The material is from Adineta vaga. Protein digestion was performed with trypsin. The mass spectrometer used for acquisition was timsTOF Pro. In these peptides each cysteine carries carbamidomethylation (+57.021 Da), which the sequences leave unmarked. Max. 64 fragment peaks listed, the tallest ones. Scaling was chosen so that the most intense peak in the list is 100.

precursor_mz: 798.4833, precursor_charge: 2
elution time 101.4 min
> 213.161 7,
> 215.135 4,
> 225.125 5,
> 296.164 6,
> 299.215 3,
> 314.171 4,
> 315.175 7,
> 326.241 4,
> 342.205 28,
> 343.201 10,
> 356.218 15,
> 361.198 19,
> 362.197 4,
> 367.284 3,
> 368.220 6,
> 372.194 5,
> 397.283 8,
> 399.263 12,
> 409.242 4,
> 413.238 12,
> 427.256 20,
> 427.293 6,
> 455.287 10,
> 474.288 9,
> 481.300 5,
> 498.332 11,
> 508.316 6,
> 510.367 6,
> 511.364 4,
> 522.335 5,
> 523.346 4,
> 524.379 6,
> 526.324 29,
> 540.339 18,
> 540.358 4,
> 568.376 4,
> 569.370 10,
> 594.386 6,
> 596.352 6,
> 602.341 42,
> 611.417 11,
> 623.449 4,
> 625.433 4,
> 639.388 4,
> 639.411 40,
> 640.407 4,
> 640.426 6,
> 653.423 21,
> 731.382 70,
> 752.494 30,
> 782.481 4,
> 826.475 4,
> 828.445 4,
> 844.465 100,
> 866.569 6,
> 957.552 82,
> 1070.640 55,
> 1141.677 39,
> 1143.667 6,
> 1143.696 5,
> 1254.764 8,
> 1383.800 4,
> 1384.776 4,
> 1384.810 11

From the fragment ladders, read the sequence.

From precursor m/z 798.4833 and charge 2+, the neutral mass comes to 1594.952 Da.

y ions: C-terminus first, starting mass water plus a proton (19.018):
y2 361.198: +342.180 = tentatively R + W, order unknown
y3 474.288: +113.090 = L/I
y4 602.341: +128.053 = Q
y5 731.382: +129.041 = E
y6 844.465: +113.083 = L/I
y7 957.552: +113.087 = L/I
y8 1070.640: +113.088 = L/I
y9 1141.677: +71.037 = A
y10 1254.764: +113.087 = L/I
y11 1383.800: +129.036 = E
The last y ion falls 212.16 short of MH+, which corresponds to tentatively L/I + V, order unknown

b-ion series, N-terminus onward, starting at 1.007 (a proton):
b2 213.161: +212.154 = tentatively L/I + V, order unknown
b3 342.205: +129.044 = E
b4 455.287: +113.082 = L/I
b5 526.324: +71.037 = A
b6 639.411: +113.087 = L/I
b7 752.494: +113.083 = L/I

The steps fix [gap 212.154]ELALLLEQL[gap 342.180], where a mass stands for residues that they leave open. Each L may be isoleucine.

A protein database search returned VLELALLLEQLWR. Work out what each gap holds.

212.154: VL, 212.152 by calculation
342.180: WR, 342.180 by calculation
The whole peptide comes to 1594.945 Da, against 1594.952 measured.

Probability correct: 99%
Fragment ions: 361.20 [y2], 474.29 [y3], 602.34 [y4], 731.38 [y5], 844.47 [y6], 957.55 [y7], 1070.64 [y8], 1141.68 [y9], 1254.76 [y10], 1383.80 [y11], 213.16 [b2], 342.21 [b3], 455.29 [b4], 526.32 [b5], 639.41 [b6], 752.49 [b7], 508.32 [b5-H2O], 427.29 [a4], 498.33 [a5], 611.42 [a6], 296.16 [internal ELA-H2O], 314.17 [internal ELA], 356.22 [internal LEL], 427.26 [internal LELA]